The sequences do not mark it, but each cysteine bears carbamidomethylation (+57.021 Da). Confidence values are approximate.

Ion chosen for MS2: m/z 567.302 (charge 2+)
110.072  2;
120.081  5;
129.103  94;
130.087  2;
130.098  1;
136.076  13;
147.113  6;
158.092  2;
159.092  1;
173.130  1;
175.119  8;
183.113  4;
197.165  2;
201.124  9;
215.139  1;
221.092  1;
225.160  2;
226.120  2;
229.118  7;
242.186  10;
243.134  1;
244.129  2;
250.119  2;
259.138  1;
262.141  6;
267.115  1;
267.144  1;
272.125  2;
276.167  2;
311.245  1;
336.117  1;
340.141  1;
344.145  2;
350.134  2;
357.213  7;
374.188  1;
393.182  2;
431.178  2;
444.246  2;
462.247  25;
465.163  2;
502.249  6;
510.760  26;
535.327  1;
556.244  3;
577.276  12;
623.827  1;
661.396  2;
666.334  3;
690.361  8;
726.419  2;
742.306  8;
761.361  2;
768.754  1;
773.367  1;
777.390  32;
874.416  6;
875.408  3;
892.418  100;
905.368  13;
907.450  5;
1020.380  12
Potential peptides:
1) LKDSLDWTR (secure, 99%)
Elemental formula: C50H80N14O16; Calculated monoisotopic mass: 1132.5877 Da; Bonds covered: 8 of 8; Taxon: Homo sapiens; Observed mass: 1132.589 Da
Peak assignments:
  158.09 y1-17
  159.09 W immonium
  173.13 int SL-28
  175.12 y1
  183.11 int SL-18
  201.12 int SL
  225.16 b2-17
  229.12 int LD
  242.19 b2
  244.13 int KD
  259.14 y2-17
  276.17 y2
  357.21 b3
  431.18 int DSLD
  444.25 b4
  462.25 y3
  502.25 y8-17^2
  510.76 y8^2
  577.28 y4
  690.36 y5
  777.39 y6
  874.42 y7-18
  892.42 y7

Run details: Species sampled: Homo sapiens. The fragments were produced by HCD.